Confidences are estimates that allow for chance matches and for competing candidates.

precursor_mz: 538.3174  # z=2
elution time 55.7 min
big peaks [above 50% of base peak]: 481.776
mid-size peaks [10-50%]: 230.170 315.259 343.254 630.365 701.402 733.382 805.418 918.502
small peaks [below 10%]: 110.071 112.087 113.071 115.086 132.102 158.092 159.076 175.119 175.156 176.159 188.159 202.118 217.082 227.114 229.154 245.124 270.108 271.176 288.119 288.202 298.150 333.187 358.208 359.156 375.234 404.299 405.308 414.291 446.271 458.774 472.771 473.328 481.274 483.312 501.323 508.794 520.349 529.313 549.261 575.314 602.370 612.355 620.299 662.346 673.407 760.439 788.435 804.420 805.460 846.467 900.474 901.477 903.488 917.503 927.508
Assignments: 132.102 y1 +L; 288.202 y2 +R; 375.234 y3 +S; 446.271 y4 +A; 575.314 y5 +E; 662.346 y6 +S; 733.382 y7 +A; 343.254 b1 +(tmt)-I; 414.291 b2 +A; 501.323 b3 +S; 630.365 b4 +E; 701.402 b5 +A; 788.435 b6 +S; 472.771 b7^2 +R; 271.176 y2-17; 358.208 y3-17; 483.312 b3-18; 612.355 b4-18; 927.508 b7-17; 315.259 a1; 473.328 a3; 602.370 a4; 673.407 a5; 760.439 a6; 529.313 parent-18^2; 270.108 internal-ASE-18; 288.119 internal-ASE; 359.156 internal-ASEA; 112.087 imm. R-17; 230.170 tag ion
Rank 1: (tmt)-IASEASRL
How sure: 99%
Competing matches: none close
Modifications: a TMT 6/10/11-plex tag on the N-terminus
Calculated monoisotopic mass: 1074.6236 Da
Observed mass: 1074.620 Da
Specificity: one end was not made by the enzyme
Order not fixed by the main ion series: none

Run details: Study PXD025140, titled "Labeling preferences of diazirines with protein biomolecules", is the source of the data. The biological source of the sample is Homo sapiens. Conditions of this sample: strain: SK-N-SH; material: cells; extract: streptavidin enrichment of probe-labelled proteins, tryptic peptides; fraction: fraction 2. The protein sample was treated with trypsin for digestion. Mass spectrometer Orbitrap Fusion, fragmentation HCD.